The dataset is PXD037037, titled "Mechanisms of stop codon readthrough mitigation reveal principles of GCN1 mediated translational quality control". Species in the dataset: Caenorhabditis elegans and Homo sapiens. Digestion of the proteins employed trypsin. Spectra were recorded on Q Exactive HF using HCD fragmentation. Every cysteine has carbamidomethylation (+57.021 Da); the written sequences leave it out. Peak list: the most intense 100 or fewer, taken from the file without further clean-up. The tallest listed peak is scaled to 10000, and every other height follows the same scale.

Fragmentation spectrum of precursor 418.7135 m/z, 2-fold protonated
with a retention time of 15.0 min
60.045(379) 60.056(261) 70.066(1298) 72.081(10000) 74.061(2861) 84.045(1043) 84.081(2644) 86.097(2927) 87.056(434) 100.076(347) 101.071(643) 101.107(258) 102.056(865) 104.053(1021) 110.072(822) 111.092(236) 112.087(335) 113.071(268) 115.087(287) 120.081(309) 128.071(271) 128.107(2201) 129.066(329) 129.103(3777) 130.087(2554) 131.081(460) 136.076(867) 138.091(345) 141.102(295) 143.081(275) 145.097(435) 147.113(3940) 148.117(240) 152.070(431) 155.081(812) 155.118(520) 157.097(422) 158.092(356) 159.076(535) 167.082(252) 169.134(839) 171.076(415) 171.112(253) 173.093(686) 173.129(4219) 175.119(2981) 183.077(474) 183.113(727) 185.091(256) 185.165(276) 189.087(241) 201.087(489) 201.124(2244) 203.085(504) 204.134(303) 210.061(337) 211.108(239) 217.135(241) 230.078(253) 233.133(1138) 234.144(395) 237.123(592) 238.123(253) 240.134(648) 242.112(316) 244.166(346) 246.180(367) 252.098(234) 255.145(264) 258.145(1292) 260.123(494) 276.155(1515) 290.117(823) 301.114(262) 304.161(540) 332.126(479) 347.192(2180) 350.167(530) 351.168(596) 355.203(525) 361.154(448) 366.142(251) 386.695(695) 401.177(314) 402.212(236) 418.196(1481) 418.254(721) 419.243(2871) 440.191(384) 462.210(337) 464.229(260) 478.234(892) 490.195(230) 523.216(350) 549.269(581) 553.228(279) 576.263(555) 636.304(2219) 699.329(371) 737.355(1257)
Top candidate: VTSAMAEK
Confidence: 99%
Precursor error: +1.8 ppm | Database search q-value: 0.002 | Protein: SURF6 homolog gldi-11 (gldi-11, Q23525) | Organism: Caenorhabditis elegans | Stretches of unproven order: none
Peak identities: 60.045: S immonium; 72.081: V immonium; 74.061: T immonium; 84.045: E-H2O immonium; 84.081: K-NH3 immonium; 101.107: K immonium; 102.056: E immonium; 104.053: M immonium; 129.103: y1-H2O; 130.087: y1-NH3; 147.113: y1; 148.117: y1 isotope; 173.129: a2; 183.113: b2-H2O; 201.124: b2; 242.112: internal TSA-H2O; 258.145: y2-H2O; 260.123: internal TSA; 276.155: y2; 290.117: internal SAM; 332.126: internal MAE; 347.192: y3; 361.154: internal SAMA; 478.234: y4; 549.269: y5; 636.304: y6; 737.355: y7